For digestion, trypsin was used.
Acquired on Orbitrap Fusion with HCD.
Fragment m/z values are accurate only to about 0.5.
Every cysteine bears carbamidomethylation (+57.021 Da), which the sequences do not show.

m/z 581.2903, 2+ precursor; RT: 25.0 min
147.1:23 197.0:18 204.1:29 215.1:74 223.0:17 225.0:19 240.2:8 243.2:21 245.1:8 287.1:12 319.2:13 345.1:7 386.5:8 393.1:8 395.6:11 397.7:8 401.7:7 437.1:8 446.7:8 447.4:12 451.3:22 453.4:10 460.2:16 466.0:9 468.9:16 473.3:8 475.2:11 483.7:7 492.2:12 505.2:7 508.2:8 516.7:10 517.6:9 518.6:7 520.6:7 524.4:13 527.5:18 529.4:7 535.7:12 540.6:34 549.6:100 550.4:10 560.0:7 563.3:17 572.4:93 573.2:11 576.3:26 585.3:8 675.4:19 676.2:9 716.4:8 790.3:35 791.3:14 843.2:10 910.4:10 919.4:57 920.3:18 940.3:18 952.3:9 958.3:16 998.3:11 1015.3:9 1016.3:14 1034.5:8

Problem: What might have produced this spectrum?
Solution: EIEDVTRDGK [almost certain, 99%]

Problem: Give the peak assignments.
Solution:
147.1 → y1
204.1 → y2
215.1 → a2
243.2 → b2
319.2 → y3
460.2 → y8^2
475.2 → y4
572.4 → parent-H2O^2
576.3 → y5
675.4 → y6
676.2 → y6 iso1
790.3 → y7
791.3 → y7 iso1
919.4 → y8
920.3 → y8 iso1
958.3 → b8
1015.3 → b9

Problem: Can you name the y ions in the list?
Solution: y1, y2, y3, y4, y5, y6, y7 and y8.

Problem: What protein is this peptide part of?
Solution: Small ribosomal subunit protein uS3 (rpsC, D6GQ66), residues 218 to 227.